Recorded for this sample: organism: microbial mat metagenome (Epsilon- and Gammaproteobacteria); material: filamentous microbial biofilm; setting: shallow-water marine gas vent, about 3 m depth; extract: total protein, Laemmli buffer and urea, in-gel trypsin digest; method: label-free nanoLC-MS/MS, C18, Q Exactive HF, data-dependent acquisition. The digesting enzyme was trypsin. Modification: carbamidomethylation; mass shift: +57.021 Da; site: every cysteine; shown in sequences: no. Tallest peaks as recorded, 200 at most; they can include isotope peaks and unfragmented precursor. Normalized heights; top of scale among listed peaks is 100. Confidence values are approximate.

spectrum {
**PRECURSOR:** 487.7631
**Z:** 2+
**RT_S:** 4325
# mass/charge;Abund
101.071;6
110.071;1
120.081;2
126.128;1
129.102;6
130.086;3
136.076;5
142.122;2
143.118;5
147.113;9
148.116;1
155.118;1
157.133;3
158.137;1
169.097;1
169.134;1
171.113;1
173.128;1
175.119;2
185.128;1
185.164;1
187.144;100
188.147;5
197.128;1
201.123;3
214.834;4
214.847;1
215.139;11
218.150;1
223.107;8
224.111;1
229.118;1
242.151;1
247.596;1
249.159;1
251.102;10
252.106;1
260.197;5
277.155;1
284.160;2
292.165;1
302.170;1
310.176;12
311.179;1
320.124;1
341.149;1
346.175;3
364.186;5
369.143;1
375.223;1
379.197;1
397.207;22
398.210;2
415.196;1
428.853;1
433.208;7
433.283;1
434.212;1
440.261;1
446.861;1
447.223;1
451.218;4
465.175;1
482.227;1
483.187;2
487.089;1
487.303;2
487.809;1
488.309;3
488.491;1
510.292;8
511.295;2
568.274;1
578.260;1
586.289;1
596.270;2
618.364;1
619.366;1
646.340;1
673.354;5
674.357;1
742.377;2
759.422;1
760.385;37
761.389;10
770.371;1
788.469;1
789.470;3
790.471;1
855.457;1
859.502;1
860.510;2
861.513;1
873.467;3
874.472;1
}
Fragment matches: 147.113 (y1), 310.176 (y2), 397.207 (y3), 510.292 (y4), 673.354 (y5), 760.385 (y6), 873.467 (y7), 215.139 (b2), 302.170 (b3), 129.102 (y1-18), 130.086 (y1-17), 292.165 (y2-18), 379.197 (y3-18), 742.377 (y6-18), 855.457 (y7-18), 197.128 (b2-18), 284.160 (b3-18), 447.223 (b4-18), 187.144 (a2), 173.128 (int. LS-28), 201.123 (int. LS), 223.107 (int. SY-28), 249.159 (int. YI-28), 251.102 (int. SY), 277.155 (int. YI), 346.175 (int. LSY-18), 364.186 (int. LSY), 451.218 (int. SYIS), 136.076 (imm(Y)), 148.116 (y1 M+1), 188.147 (a2 M+1), 224.111 (int. SY-28 M+1), 252.106 (int. SY M+1), 311.179 (y2 M+1), 398.210 (y3 M+1), 511.295 (y4 M+1), 674.357 (y5 M+1), 761.389 (y6 M+1), 874.472 (y7 M+1)
Leading candidate: TLSYISYK (prob. 99%)
PTMs: none | Explained intensity: 79% | Cleavages seen: 7 of 7 | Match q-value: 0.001 | Observed mass: 973.512 Da